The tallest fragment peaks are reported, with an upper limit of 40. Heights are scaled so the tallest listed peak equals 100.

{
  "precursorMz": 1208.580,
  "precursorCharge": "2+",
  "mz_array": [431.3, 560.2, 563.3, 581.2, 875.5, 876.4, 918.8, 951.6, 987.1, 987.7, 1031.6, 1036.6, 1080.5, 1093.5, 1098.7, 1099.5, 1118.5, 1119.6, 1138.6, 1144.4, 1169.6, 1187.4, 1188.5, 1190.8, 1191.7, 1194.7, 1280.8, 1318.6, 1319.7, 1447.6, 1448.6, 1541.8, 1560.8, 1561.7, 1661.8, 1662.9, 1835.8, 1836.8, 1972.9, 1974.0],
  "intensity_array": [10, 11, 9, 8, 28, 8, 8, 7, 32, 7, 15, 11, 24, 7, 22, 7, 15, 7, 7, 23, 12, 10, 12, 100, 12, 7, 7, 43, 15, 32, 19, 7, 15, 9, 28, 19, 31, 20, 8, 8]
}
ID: ETNVHC[Propionamide]TLELSSGVWEEKQR
Reliability: 90%
Mods: propionamide on C6 | Calculated mass: 2415.1489 Da | Intensity explained: 80% | Bonds covered: 14 of 19 | From protein: PDZ domain-containing protein 8 (Pdzd8, B9EJ80) | Observed mass: 2415.145 Da | Stretches of unproven order: L10-S11, G13-V14, W15-E16, K18-R20
Peaks accounted for:
y11	1318.6
y16^2+	987.1
y12	1447.6
y15	1835.8
y14	1661.8
y6	875.5
b9-18	1080.5
y19^2+	1144.4
b9	1098.7
y15 iso1	1836.8
y14 iso1	1662.9
y12 iso1	1448.6
y9	1118.5
y8	1031.6
y11 iso1	1319.7
y13	1560.8
y10-17	1188.5
y17^2+	1036.6
y4	560.2
y10-18	1187.4
y3	431.3
b5-18	563.3
y13 iso1	1561.7
y16	1972.9
y15^2+	918.8
y16 iso1	1974.0
y6 iso1	876.4
b5	581.2
b9 iso1	1099.5
b14	1541.8
y18^2+	1093.5
b8-18	951.6
y9 iso1	1119.6
b11-18	1280.8
b10-17	1194.7

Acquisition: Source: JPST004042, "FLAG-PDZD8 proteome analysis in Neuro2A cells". Sample from Mus musculus. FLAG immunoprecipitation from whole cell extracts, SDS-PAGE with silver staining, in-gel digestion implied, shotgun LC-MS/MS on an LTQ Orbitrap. Proteins were digested with trypsin. These spectra were measured on LTQ Orbitrap. The fragment scans are low resolution (about ±0.5 m/z).